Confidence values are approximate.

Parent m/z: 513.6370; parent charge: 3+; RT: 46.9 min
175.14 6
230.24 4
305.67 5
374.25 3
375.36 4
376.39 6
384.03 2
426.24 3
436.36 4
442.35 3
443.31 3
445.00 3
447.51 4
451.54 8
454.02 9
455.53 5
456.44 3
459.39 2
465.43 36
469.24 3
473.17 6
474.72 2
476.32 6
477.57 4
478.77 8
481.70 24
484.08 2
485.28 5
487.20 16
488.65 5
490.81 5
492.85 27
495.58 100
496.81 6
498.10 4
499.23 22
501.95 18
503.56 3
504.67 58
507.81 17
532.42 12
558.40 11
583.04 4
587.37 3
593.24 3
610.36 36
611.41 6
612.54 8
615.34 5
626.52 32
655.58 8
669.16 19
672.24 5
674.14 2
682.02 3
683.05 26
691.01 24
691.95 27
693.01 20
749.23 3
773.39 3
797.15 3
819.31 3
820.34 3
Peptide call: (tmt)-GSLAGGTRPPQLR
Match confidence: near certain
Chemical formula: C63[13C]4H116N21[15N]O19
Share of listed intensity explained: 36%
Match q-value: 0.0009
Source protein: G-protein coupled receptor 39 (GPR39, O43194)
Position in protein: 255-267
Species: Homo sapiens
Neutral mass: 1537.889 Da
Ion assignments:
- 175.14: y(1)+
- 374.25: b(2)+
- 459.39: a(3)+
- 465.43: b(8)++
- 487.20: b(3)+
- 504.67: b(9)-H2O++
- 507.81: precursor-H2O+++
- 558.40: b(4)+
- 610.36: y(5)+
- 611.41: y(5)+ isotope
- 615.34: b(5)+
- 626.52: b(11)++
- 672.24: b(6)+
- 683.05: b(12)++
- 773.39: b(7)+

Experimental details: The sample was taken from Homo sapiens. Cells and islets lysed, FASP digestion, TMT 11-plex labelling, offline basic pH reversed-phase fractionation into 12 fractions; nanoLC (Accucore C18, 2.5 h gradient) on Orbitrap Fusion with multi-notch SPS-MS3 quantification. enzyme=trypsin. MS/MS on Orbitrap Fusion, fragmentation by CID. Fragments were measured at unit resolution, so match them within 0.5 m/z.